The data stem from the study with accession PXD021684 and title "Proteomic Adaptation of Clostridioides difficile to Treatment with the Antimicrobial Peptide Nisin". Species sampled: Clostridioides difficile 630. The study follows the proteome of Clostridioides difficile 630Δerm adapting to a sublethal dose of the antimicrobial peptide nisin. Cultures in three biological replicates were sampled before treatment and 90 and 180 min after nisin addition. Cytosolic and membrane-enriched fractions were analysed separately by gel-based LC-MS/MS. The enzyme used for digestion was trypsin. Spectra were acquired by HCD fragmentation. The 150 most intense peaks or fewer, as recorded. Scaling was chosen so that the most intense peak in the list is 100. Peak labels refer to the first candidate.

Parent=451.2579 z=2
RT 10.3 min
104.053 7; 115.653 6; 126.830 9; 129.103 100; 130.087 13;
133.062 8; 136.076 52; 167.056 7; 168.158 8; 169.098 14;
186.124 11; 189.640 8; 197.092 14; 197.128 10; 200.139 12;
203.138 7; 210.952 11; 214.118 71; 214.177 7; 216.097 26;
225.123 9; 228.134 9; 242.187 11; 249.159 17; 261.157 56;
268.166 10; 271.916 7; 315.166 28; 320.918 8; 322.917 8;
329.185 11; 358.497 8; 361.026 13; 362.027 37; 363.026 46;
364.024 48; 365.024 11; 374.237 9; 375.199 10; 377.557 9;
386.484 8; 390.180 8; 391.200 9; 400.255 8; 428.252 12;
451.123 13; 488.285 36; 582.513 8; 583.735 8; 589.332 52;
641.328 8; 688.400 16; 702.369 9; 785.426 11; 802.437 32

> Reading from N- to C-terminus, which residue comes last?
Residue: asparagine (N).

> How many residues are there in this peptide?
It has 8 residues.

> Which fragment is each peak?
y1 133.062; a2 186.124; b2-NH3 197.092; b2 214.118; y2 261.157; int. NVT 315.166; int. TNI 329.185; y3 374.237; int. VTNI 428.252; y4 488.285; y5 589.332; y6 688.400; y7-NH3 785.426; y7 802.437

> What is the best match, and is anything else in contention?
#1 VNVTNIKN, probability 99%